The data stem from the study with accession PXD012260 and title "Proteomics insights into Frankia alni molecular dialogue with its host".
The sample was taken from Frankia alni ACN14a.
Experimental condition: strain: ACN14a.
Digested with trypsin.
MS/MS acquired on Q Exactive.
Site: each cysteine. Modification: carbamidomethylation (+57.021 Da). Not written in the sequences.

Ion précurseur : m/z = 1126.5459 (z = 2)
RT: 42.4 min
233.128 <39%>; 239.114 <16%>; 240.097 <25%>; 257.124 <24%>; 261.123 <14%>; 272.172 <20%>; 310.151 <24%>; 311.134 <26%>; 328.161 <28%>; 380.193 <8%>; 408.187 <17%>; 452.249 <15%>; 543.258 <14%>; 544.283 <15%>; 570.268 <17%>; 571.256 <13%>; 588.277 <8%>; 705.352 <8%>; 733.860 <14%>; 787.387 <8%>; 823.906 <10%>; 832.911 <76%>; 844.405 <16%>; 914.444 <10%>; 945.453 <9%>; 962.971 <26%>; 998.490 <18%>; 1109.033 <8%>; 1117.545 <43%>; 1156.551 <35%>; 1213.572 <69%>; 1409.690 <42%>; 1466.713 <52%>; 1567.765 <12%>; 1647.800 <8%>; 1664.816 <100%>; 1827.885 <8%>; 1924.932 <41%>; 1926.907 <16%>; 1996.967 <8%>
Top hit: QQAPYPTGPVGPNTGGWGTNPR, 0.99
PTMs: none
Calculated mass: 2251.0770 Da
Bonds covered: 14 of 21
From protein: Probable transcriptional regulatory protein (FRAAL2159, Q0RNS8)
Neutral mass: 2251.077 Da
Labelled peaks:
233.128	int(PY-CO)
239.114	b2-H2O
240.097	b2-NH3
257.124	b2
261.123	int(PY)
272.172	y2
310.151	b3-H2O
311.134	b3-NH3
328.161	b3
408.187	b4-NH3
452.249	int(PTGPV)
544.283	y5
570.268	b5-H2O
571.256	b5-NH3
588.277	b5
705.352	y14 2+
733.860	y15 2+
787.387	y7
823.906	y17-H2O 2+
832.911	y17 2+
844.405	y8
914.444	y18 2+
945.453	y9
962.971	y19 2+
998.490	y20 2+
1117.545	parent-H2O 2+
1156.551	y11
1213.572	y12
1409.690	y14
1466.713	y15
1567.765	y16
1647.800	y17-NH3
1664.816	y17
1827.885	y18
1924.932	y19